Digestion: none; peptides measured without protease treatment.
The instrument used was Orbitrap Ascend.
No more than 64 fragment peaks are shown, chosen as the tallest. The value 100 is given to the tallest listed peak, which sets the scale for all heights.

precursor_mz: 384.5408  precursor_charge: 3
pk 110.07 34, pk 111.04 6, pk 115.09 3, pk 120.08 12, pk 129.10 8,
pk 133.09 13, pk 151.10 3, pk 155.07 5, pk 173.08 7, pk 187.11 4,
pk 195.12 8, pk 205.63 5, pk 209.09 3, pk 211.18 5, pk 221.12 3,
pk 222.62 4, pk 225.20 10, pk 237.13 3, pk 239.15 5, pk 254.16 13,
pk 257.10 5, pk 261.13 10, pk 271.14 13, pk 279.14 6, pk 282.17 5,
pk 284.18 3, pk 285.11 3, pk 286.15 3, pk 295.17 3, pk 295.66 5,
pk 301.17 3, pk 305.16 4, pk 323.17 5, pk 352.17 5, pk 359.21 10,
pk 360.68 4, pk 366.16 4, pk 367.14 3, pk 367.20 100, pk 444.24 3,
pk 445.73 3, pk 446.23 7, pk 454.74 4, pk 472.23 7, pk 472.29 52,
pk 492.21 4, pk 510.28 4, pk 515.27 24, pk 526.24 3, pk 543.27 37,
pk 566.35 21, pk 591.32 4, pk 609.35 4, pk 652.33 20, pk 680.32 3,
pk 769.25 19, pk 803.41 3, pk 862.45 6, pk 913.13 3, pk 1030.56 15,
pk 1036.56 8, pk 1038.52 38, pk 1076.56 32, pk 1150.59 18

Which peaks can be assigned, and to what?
[(472.29, "y4"), (609.35, "y5"), (286.15, "b2"), (472.23, "b3"), (543.27, "b4"), (680.32, "b5"), (526.24, "b4-NH3"), (444.24, "a3"), (515.27, "a4"), (652.33, "a5"), (110.07, "immonium H")]

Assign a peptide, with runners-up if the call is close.
REWAHPRSI
Certainty: secure, 99%

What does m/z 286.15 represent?
The signal at m/z 286.15 corresponds to b2, namely the first 2 residues (RE), charge 1+.

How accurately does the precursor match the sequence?
Using the theoretical m/z of 384.5405, one obtains an error of +0.9 ppm.